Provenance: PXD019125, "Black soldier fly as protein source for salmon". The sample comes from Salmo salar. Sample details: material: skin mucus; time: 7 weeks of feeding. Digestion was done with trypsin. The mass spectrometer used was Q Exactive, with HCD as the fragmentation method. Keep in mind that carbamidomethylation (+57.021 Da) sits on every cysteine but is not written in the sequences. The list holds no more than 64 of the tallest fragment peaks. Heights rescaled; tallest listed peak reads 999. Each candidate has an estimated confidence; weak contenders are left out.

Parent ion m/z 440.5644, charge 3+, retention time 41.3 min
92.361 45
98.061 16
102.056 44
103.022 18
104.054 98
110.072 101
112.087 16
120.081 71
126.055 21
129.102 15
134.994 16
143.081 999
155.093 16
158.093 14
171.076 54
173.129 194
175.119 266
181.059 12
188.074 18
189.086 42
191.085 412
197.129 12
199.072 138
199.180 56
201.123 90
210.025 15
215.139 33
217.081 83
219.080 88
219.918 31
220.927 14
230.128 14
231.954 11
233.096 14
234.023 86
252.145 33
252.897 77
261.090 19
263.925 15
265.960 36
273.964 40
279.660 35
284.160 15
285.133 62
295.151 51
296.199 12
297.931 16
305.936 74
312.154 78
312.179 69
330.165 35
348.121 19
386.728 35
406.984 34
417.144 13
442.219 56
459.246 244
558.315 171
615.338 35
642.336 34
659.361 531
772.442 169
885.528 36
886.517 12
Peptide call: SMESLITVFHR
Estimated confidence: confident
Mods: none
Monoisotopic mass: 1318.6704 Da
Intensity explained: 65%
Cleavages seen: 9 of 10
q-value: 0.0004
From protein: Protein S100 (LOC106606009, A0ABM3EUX7)
Residues: 8-18
Species: Salmo salar
Residues whose order the peaks leave open: S1-M2
Peak identities: 102.06 = Imm-E | 104.05 = Imm-M | 110.07 = Imm-H | 112.09 = Imm-R-17 | 120.08 = Imm-F | 158.09 = y1-17 | 173.13 = SL-28 internal | 175.12 = y1 | 189.09 = ES-28 internal | 191.09 = a2 | 197.13 = IT-18 internal | 199.07 = ES-18 internal | 201.12 = SL internal | 215.14 = IT internal | 217.08 = ES internal | 219.08 = b2 | 230.13 = y3(2+) | 233.10 = ME-28 internal | 261.09 = ME internal | 279.66 = y4(2+) | 285.13 = FH internal | 295.15 = y2-17 | 312.15 = ESL-18 internal | 312.18 = y2 | 330.17 = ESL internal | 348.12 = b3 | 386.73 = y6(2+) | 417.14 = b4-18 | 442.22 = y3-17 | 459.25 = y3 | 558.32 = y4 | 642.34 = y5-17 | 659.36 = y5 | 772.44 = y6 | 885.53 = y7